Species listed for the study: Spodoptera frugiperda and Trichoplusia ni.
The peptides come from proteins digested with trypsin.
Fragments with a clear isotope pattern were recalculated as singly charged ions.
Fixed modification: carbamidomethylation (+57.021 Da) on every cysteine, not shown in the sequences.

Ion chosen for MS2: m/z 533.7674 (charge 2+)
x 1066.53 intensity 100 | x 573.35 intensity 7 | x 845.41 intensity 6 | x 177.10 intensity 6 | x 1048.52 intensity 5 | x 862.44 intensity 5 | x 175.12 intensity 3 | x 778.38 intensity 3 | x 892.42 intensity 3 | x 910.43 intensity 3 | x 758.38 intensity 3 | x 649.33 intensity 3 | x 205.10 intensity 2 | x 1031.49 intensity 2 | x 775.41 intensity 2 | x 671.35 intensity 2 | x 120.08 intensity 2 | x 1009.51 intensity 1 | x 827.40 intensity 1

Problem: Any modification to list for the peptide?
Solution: No.

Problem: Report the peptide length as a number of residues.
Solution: 9 residues long.

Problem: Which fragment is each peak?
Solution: 120.08: immonium F, 175.12: y(1), 177.10: a(2), 205.10: b(2), 573.35: y(4), 671.35: y(5)-NH3, 758.38: y(6)-NH3, 775.41: y(6), 845.41: y(7)-NH3, 862.44: y(7), 892.42: b(8), 1009.51: y(8), 1066.53: prec

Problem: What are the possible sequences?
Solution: GFSSDELRR
Reliability: very high

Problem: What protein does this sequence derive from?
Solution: Endoplasmic reticulum resident protein 29 (LOC113493769, A0A7E5VHB1, Trichoplusia ni), residues 123 to 131.

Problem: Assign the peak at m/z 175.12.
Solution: The peak at m/z 175.12 belongs to y(1), i.e. the last residue (R), charge 1+.

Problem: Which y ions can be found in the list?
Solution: y1, y4, y6, y7 and y8.

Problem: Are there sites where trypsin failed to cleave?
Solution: 1, on the C-terminal side of R8.